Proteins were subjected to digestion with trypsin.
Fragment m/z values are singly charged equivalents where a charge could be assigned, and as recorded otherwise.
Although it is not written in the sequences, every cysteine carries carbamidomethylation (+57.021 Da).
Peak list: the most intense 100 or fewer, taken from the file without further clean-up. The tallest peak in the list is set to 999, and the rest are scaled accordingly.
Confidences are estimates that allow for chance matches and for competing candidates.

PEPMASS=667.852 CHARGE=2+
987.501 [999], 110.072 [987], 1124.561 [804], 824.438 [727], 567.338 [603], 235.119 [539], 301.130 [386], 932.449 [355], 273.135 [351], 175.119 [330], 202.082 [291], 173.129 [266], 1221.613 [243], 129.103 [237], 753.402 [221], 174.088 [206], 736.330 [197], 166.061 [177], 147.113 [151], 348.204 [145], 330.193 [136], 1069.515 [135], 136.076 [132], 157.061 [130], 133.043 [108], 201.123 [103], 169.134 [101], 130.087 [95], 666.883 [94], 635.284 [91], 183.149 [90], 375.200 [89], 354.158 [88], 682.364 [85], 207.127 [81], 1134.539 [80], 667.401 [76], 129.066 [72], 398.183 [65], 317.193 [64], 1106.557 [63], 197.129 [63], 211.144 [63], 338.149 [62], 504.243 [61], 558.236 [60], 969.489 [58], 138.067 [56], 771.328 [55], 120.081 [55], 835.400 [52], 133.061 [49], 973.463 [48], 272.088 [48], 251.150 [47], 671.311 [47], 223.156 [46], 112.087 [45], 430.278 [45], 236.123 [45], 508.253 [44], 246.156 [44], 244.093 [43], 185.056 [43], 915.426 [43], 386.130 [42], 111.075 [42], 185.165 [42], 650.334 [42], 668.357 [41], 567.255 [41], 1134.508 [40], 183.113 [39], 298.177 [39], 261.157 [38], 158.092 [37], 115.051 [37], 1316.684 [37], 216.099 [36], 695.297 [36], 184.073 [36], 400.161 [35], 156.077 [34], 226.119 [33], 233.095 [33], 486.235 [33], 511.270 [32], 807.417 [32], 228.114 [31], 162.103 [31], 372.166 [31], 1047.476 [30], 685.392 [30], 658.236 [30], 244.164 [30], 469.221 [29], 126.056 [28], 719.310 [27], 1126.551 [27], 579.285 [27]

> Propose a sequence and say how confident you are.
IPHYAADHIAAR, 0.99

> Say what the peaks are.
m/z 987.501: y9
m/z 110.072: imm. H
m/z 1124.561: y10
m/z 824.438: y8
m/z 567.338: y5
m/z 235.119: int(PH)
m/z 301.130: int(HY)
m/z 273.135: int(HY-28)
m/z 175.119: y1
m/z 1221.613: y11
m/z 753.402: y7
m/z 348.204: b3
m/z 330.193: b3-18
m/z 136.076: imm. Y
m/z 183.149: a2
m/z 682.364: y6
m/z 398.183: int(PHY)
m/z 317.193: y3
m/z 1106.557: y10-18
m/z 211.144: b2
m/z 969.489: y9-18
m/z 251.150: int(HI)
m/z 223.156: int(HI-28)
m/z 112.087: imm. R-17
m/z 430.278: y4
m/z 236.123: int(PH) 13C
m/z 246.156: y2
m/z 111.075: imm. H 13C
m/z 158.092: y1-17
m/z 511.270: b4
m/z 807.417: y8-17
m/z 372.166: int(HYA)
m/z 469.221: int(PHYA)

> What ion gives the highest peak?
That peak, m/z 987.501, is y9: the last 9 residues (YAADHIAAR), charge 1+.

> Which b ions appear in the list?
b2, b3 and b4.

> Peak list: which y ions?
y1, y2, y3, y4, y5, y6, y7, y8, y9, y10 and y11.

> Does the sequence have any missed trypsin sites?
None were missed.